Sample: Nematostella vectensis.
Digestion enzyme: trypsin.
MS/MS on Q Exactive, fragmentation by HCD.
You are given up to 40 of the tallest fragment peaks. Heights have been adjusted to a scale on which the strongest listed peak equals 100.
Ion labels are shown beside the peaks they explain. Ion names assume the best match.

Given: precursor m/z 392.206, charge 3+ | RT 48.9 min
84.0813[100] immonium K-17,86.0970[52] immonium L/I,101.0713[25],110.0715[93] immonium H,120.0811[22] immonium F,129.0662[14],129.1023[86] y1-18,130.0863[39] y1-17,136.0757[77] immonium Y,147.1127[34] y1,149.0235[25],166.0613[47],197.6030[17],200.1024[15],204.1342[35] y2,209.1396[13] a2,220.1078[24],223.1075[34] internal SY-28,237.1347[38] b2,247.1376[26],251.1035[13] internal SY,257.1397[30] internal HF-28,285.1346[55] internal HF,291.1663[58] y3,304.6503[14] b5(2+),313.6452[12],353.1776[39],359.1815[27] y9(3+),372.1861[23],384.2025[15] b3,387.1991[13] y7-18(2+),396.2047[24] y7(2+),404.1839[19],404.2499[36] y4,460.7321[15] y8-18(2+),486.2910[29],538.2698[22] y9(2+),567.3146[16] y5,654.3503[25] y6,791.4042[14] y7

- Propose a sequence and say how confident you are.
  {"VHFHSYLSGK": "secure, 99%"}